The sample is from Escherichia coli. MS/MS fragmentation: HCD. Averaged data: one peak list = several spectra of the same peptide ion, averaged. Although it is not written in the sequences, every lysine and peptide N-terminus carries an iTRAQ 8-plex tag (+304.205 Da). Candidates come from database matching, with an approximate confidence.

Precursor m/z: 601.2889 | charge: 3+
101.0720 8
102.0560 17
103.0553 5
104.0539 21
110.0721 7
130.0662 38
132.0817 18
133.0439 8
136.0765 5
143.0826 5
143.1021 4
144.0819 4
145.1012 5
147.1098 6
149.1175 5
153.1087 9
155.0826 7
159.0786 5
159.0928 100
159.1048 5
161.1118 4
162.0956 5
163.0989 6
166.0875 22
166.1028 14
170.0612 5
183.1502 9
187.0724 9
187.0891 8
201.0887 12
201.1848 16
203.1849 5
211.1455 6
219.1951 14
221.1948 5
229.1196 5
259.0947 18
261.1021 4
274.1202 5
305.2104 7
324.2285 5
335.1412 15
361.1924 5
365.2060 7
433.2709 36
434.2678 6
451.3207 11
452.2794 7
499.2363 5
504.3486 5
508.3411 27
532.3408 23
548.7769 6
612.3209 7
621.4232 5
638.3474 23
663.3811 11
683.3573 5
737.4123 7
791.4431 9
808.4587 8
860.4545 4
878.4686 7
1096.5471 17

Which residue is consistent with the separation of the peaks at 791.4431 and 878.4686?
Measured gap 87.0255 versus residue mass 87.0320: a match to serine (S).

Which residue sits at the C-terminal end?
Phenylalanine, i.e. F.

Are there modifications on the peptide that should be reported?
No modification to report.

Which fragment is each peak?
166.0875: y1 +F | 433.2709: b1 +Q | 532.3408: b2 +V | 663.3811: b3 +M | 791.4431: b4 +Q | 878.4686: b5 +S | 860.4545: b5-H2O | 504.3486: a2 | 101.0720: immonium Q | 102.0560: immonium E | 104.0539: immonium M | 159.0928: immonium W | 305.2104: whole tag | 434.2678: b1 M+1

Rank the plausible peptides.
QVMQSWADAEWF
Confidence: firm

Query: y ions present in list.
y1.

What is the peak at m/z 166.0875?
What appears at m/z 166.0875 is y1, namely the last residue (F), charge 1+.

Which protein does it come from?
Aconitate hydratase B (acnB, P36683), residues 145 to 156.